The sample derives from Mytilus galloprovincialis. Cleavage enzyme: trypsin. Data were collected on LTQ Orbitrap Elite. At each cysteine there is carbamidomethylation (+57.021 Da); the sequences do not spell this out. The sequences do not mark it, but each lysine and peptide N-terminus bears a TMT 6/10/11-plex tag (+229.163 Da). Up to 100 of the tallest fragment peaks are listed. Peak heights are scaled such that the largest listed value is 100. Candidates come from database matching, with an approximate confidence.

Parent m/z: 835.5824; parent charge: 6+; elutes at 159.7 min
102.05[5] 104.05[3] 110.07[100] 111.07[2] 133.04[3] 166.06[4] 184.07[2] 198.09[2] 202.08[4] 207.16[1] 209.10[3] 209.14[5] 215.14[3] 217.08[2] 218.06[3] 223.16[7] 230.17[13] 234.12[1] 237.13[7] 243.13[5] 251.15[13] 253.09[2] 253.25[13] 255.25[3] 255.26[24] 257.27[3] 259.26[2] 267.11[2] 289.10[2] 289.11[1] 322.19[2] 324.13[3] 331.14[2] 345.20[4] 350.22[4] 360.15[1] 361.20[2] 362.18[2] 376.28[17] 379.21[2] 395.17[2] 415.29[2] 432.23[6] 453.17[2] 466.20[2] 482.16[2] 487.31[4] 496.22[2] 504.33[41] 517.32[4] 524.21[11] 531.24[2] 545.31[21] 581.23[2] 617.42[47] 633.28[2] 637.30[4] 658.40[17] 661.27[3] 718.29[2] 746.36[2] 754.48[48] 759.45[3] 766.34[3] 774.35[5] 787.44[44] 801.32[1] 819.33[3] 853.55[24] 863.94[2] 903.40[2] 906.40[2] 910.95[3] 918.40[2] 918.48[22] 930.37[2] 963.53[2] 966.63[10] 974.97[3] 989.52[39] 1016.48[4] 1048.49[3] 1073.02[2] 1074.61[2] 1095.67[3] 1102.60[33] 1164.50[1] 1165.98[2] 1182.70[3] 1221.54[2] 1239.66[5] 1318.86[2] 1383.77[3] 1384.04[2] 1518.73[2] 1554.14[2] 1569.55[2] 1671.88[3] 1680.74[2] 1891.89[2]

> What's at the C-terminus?
K (lysine).

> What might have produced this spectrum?
1. DSILEMALHVNDHDEM[+15.9949]IIHADAEHLELGCASNSEIVHLQK (very high)

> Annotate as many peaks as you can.
mz,ion
110.07,imm. H
754.48,y4
617.42,y3
787.44,b5
504.33,y2
989.52,b7
1102.60,b8
853.55,y5
918.48,b6
545.31,b3
658.40,b4
376.28,y1
251.15,int(LH)
230.17,intact tag
966.63,y6
223.16,int(LH-CO)
237.13,int(HV)
432.23,b2
209.14,int(HV-CO)
1239.66,b9
102.05,imm. E
243.13,int(LE)
487.31,y2-NH3
350.22,int(LHV)
202.08,int(SN)
345.20,b1
517.32,a3
215.14,int(LE-CO)
1095.67,y7
209.10,int(HA)
1182.70,y8
104.05,imm. M
1383.77,y10
974.97,b15(2+)
324.13,int(HAD)
133.04,imm. C(cam)
1048.49,b16(2+)
759.45,a5
1671.88,y13
218.06,int(GC)
331.14,int(LGC)
482.16,int(NDHD)
453.17,int(DAEH)
1074.61,a8
253.09,int(DH)
289.10,int(GCA)
184.07,int(SN-H2O)
217.08,int(SE)
395.17,int(HADA)
267.11,int(EH)
466.20,int(HVND)
379.21,int(HLQ)
322.19,int(ALH)
360.15,int(ASNS)
289.11,int(SNS)

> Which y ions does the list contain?
y1, y2, y3, y4, y5, y6, y7, y8, y10 and y13.

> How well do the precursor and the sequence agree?
The calculated m/z equals 835.5835; accordingly, the error equals -1.3 ppm.

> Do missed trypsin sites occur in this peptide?
Count: 0.

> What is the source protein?
C1q domain-containing protein (MGAL_10B028338, A0A8B6BQU4), residues 165 to 204; the same sequence is also encoded elsewhere (other genes: 3).